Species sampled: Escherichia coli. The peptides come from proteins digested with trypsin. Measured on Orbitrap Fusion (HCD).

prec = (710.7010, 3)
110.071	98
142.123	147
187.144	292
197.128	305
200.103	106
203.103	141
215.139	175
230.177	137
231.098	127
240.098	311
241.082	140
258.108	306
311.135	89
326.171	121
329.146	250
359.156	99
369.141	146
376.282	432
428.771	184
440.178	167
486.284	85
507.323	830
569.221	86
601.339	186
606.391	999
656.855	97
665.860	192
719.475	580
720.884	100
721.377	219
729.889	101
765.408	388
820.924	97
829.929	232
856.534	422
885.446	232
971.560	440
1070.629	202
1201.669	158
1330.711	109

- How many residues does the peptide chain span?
  The peptide has 16 residues.

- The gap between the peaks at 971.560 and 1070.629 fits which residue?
  The peaks are 99.069 apart, matching valine (V) with residue mass 99.068.

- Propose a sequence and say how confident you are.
  ITEQEAQEMVDHLVMK(tmt), probability 99%

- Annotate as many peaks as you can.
  m/z 606.391: y3
m/z 507.323: y2
m/z 719.475: y4
m/z 971.560: y6
m/z 376.282: y1
m/z 856.534: y5
m/z 765.408: y11²⁺
m/z 240.098: internal-EQ-H2O
m/z 258.108: internal-EQ
m/z 197.128: b2-H2O
m/z 187.144: a2
m/z 329.146: internal-QEA
m/z 885.446: y13-NH3²⁺
m/z 829.929: y12²⁺
m/z 721.377: y10-NH3²⁺
m/z 1070.629: y7
m/z 665.860: y9²⁺
m/z 601.339: y8²⁺
m/z 428.771: y5²⁺
m/z 215.139: b2
m/z 1201.669: y8
m/z 203.103: internal-TE-CO
m/z 231.098: internal-TE
m/z 326.171: b3-H2O
m/z 1330.711: y9
m/z 200.103: internal-AQ
m/z 729.889: y10²⁺
m/z 720.884: y10-H2O²⁺
m/z 359.156: internal-TEQ
m/z 110.071: imm. H
m/z 820.924: y12-H2O²⁺
m/z 656.855: y9-H2O²⁺
m/z 311.135: internal-QEA-H2O
m/z 486.284: y6²⁺